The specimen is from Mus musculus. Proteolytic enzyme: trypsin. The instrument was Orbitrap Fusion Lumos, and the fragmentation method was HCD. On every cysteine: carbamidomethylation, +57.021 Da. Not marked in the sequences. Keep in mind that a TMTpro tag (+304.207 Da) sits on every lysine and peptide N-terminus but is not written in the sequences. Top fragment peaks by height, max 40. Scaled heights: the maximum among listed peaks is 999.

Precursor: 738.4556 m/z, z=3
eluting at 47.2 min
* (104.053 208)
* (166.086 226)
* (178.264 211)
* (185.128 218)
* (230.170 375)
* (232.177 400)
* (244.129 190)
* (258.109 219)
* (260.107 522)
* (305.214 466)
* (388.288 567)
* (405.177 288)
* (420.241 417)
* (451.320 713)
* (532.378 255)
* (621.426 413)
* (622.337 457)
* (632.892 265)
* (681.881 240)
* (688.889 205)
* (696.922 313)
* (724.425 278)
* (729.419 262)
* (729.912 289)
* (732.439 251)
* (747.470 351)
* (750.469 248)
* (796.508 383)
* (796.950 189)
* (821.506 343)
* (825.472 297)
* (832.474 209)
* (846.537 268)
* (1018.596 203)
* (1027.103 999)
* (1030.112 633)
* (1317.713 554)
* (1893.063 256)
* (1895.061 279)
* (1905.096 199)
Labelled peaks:
* 258.109 = int(AEG)
* 305.214 = cleaved tag
* 420.241 = b1
* 451.320 = y1
* 621.426 = y3
* 622.337 = b3
* 632.892 = b6 2+
* 696.922 = b7 2+
* 732.439 = b8 2+
* 750.469 = y4
* 796.508 = y9 2+
* 821.506 = y5
* 825.472 = b10 2+
* 832.474 = b5
Leading candidate: DTTPIKQAEGIK
Match confidence: probable, 90%
Alternatives: nothing close
Modified residues: only the fixed ones
Elemental formula: C80[13C]21H172N18[15N]6O29
Precursor mass error: +9.1 ppm
Matched intensity: 37%
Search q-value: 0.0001